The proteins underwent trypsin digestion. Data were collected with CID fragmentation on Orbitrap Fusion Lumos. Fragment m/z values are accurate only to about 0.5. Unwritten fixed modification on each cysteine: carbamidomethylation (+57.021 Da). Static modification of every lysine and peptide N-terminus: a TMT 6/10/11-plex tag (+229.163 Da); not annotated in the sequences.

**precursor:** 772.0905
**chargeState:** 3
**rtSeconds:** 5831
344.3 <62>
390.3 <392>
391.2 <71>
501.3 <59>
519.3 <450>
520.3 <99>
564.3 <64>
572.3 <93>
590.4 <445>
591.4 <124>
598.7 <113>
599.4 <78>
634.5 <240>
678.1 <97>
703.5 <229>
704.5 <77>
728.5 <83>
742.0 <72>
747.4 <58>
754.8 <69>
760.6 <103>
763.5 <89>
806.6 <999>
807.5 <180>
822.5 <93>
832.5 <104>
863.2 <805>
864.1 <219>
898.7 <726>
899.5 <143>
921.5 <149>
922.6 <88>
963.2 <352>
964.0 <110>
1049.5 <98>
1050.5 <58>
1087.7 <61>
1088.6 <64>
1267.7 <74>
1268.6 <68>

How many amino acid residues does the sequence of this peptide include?
The peptide is 17 residues long.

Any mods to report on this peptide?
Yes, namely methylation on E16.

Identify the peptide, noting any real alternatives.
STGEAFVQFASQEIAE(me)K [90%]

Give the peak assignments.
a2 390.3, y2-H2O 501.3, y2 519.3, y2 isotope 520.3, y3-H2O 572.3, y3 590.4, y3 isotope 591.4, b9++ 598.7, b10++ 634.5, b11++ 678.1, y4 703.5, y4 isotope 704.5, b12++ 742.0, y11++ 747.4, b13++ 806.6, b6 822.5, y5 832.5, b14++ 863.2, b15++ 898.7, b7 921.5, b7 isotope 922.6, b8 1049.5, b8 isotope 1050.5, b10 1267.7, b10 isotope 1268.6

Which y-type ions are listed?
y2, y3, y4, y5 and y11.

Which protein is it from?
Heterogeneous nuclear ribonucleoprotein H (HNRNPH1, P31943), residues 151 to 167; number of other genes with the same peptide: 1.